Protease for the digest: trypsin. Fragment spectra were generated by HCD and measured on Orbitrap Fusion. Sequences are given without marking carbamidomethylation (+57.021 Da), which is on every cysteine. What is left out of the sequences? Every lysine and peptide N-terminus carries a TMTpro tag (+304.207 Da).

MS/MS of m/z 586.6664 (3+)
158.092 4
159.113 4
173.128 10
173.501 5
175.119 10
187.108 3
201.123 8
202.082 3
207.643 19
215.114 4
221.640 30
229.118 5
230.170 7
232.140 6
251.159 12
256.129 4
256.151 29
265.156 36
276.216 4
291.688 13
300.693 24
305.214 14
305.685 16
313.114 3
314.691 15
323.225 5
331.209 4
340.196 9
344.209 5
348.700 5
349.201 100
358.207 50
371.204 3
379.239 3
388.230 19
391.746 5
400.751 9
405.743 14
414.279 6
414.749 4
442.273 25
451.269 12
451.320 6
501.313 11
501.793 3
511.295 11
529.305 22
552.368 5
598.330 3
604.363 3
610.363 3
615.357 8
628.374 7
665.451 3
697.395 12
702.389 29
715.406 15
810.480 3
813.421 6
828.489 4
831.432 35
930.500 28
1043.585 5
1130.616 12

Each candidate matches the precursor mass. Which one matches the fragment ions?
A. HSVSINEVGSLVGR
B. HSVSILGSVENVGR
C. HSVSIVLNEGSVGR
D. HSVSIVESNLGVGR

D, peptide HSVSIVESNLGVGR. Matched ions (b and y): 18 for A, 17 for B, 18 for C and 22 for D.

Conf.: 0.99
Marked peaks: 158.092 (y1-NH3) | 159.113 (internal SV-CO) | 173.128 (internal SI-CO) | 175.119 (y1) | 187.108 (internal SV) | 201.123 (internal SI) | 202.082 (internal SN) | 215.114 (y2-NH3) | 221.640 (b1++) | 229.118 (internal VE) | 232.140 (y2) | 251.159 (y5++) | 256.151 (b2-H2O++) | 265.156 (b2++) | 305.214 (intact tag) | 305.685 (b3-H2O++) | 314.691 (b3++) | 331.209 (y3) | 349.201 (b4-H2O++) | 358.207 (b4++) | 371.204 (y4-NH3) | 388.230 (y4) | 405.743 (b5-H2O++) | 414.279 (a1) | 414.749 (b5++) | 442.273 (b1) | 501.313 (y5) | 511.295 (b2-H2O) | 529.305 (b2) | 598.330 (y6-NH3) | 610.363 (b3-H2O) | 615.357 (y6) | 628.374 (b3) | 697.395 (b4-H2O) | 702.389 (y7) | 715.406 (b4) | 810.480 (b5-H2O) | 813.421 (y8-H2O) | 828.489 (b5) | 831.432 (y8) | 930.500 (y9) | 1043.585 (y10) | 1130.616 (y11)